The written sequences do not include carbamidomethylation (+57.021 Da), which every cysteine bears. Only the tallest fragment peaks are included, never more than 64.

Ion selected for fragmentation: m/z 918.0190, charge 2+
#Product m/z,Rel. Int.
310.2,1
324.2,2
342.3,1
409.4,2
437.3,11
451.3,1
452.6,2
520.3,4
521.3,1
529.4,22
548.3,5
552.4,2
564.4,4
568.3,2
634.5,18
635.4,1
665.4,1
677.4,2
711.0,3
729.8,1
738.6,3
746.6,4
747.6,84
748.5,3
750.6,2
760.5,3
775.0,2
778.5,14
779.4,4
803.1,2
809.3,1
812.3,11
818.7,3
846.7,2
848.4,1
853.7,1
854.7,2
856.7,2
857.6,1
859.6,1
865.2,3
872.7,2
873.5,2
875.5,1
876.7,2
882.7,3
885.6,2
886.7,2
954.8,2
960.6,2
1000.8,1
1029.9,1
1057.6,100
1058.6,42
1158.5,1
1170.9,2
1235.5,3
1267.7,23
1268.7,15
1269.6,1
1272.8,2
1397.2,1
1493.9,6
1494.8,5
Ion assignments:
ion	m/z
y3+	451.3
y4+	564.4
y5+	677.4
y8+	960.6
y9+	1057.6
y9++	529.4
y11+	1267.7
y11++	634.5
y13+	1493.9
y13++	747.6
y14++	812.3
b5+	568.3
b7+	778.5
b8+	875.5
y9-H2O++	520.3
y13-H2O++	738.6
b3-H2O+	324.2
b7-H2O+	760.5
a7+	750.6
b7+ 13C	779.4
y9+ 13C	1058.6
y11+ 13C	1268.7
y13+ 13C	1494.8
Likeliest peptide: VIEPEPIPGPEIIYLR (0.99)
PTMs: none | Molecular formula: C87H139N19O24 | Precursor mass error: -0.3 ppm | Backbone bonds with an ion: 8 of 15 | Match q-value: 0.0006 | Protein match: Titin (sls, Q9I7U4) | Location: 582-597 | Protein's organism: Drosophila melanogaster | Observed mass: 1834.023 Da | Stretches of unproven order: V1-I2, P4-E5, P6-I7, G9-E11, Y14-R16

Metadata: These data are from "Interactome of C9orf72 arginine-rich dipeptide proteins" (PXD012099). Biological source: Drosophila melanogaster. The study identifies in vivo interaction partners of the toxic C9orf72 arginine-rich dipeptide repeat proteins (polyGR, polyPR) in adult Drosophila neurons. Tagged dipeptide proteins were expressed in adult neurons and purified by tandem affinity purification for LC-MS/MS, with polyGA as negative control and three independent replicates. Tandem affinity purification (protein G/streptavidin GSTAP tag, TEV cleavage) of dipeptide proteins from fly heads; trypsin digestion; C8 tip cleanup; nanoLC C18 90 min gradient; LTQ Orbitrap Velos top-15 DDA with CID; Mascot search. Sample conditions: material: brain (adult neurons); genotype: elavGS-driven polyPR (90-100 repeats) with GSTAP tag; treatment: bait: polyPR; extract: tandem affinity purification (GSTAP). The proteins had been digested by trypsin. Instrument: LTQ Orbitrap Velos; fragmentation: CID. Low-resolution MS/MS; allow 0.5 m/z on fragment masses.